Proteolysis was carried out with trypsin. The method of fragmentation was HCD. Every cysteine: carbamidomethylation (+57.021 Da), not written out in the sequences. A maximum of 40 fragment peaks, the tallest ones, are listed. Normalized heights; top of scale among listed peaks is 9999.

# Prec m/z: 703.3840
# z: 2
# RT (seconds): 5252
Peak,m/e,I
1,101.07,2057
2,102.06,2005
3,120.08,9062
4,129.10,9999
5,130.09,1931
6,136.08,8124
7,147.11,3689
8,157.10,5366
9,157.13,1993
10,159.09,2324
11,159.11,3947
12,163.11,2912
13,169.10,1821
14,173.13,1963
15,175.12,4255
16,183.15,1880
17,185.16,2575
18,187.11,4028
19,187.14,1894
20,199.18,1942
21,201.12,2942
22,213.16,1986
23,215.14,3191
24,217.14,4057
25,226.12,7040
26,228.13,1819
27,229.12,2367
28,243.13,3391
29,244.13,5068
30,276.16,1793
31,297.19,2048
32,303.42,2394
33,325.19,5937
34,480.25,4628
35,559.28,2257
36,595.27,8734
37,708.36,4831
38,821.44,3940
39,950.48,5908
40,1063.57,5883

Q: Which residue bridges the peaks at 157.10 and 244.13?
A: The peaks are 87.03 apart, matching serine (S) with residue mass 87.03.

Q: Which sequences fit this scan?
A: GVSVLELIN[Deamidated]GFEK, confident

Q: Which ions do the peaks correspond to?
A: 129.10 a2, 120.08 imm(F), 595.27 y5, 226.12 b3-18, 325.19 b4-18, 950.48 y8, 1063.57 y9, 157.10 b2, 244.13 b3, 708.36 y6, 480.25 y4, 187.11 int VS, 159.11 int VS-28, 821.44 y7, 147.11 y1, 243.13 int LE, 215.14 int LE-28, 201.12 int IN[Deamidated]-28, 185.16 int VL-28, 229.12 int IN[Deamidated], 102.06 imm(E), 213.16 int VL, 130.09 y1-17, 169.10 int VS-18, 276.16 y2

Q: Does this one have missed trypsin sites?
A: Zero missed sites.